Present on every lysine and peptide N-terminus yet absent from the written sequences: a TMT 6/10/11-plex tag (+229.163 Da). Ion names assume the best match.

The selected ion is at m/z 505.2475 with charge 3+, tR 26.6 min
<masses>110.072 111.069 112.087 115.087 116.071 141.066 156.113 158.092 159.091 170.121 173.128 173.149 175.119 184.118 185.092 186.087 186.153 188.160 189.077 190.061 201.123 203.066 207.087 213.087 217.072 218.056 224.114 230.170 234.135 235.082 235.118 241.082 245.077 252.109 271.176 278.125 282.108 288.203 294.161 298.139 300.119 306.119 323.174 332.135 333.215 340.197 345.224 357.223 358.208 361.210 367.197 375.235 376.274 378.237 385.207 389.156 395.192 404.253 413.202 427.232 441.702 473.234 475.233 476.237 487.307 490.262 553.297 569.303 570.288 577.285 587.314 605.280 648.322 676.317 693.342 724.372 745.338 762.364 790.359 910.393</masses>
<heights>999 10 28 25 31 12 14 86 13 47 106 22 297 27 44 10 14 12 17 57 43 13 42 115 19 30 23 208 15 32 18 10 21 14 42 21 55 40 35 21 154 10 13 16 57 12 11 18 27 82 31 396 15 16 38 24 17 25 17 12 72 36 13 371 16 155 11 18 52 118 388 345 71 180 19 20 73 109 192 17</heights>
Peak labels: {"y1 +R": 175.119, "y2 +I": 288.203, "y3 +S": 375.235, "y4 +D": 490.262, "y5 +P": 587.314, "y5++": 294.161, "y6 +H": 724.372, "b1 +M": 361.210, "b2 +D": 476.237, "b3 +E": 605.280, "b4 +A": 676.317, "b5 +N": 790.359, "y1-NH3": 158.092, "y2-NH3": 271.176, "y3-H2O": 357.223, "y3-NH3": 358.208, "y4-NH3": 473.234, "y5-H2O": 569.303, "y5-NH3": 570.288, "b6-NH3": 910.393, "a1": 333.215, "a3": 577.285, "a4": 648.322, "a5": 762.364, "int. SI-CO": 173.128, "int. PD-CO": 185.092, "int. AN": 186.087, "int. SI": 201.123, "int. DS": 203.066, "int. PD": 213.087, "int. NH-CO": 224.114, "int. HP": 235.118, "int. DE": 245.077, "int. NH": 252.109, "int. PDS-H2O": 282.108, "int. PDS": 300.119, "int. PDSI": 413.202, "imm(H)": 110.072, "imm(R-NH3)": 112.087, "whole tag": 230.170}
Peptide call: MDEANHPDSIR (prob. 0.99)
Elemental formula: C59[13C]4H101N18[15N]O22S | Theoretical neutral mass: 1512.7194 Da | Backbone bonds with an ion: 10 of 10 | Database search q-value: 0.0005 | Source protein: Probable aquaporin TIP-type (KIW84_061473, A0A9D4W353) | Measured neutral mass: 1512.721 Da

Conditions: organism=Lathyrus oleraceus subsp. oleraceus. Enzyme used for proteolysis: trypsin. Spectra from Q Exactive, fragmentation method HCD.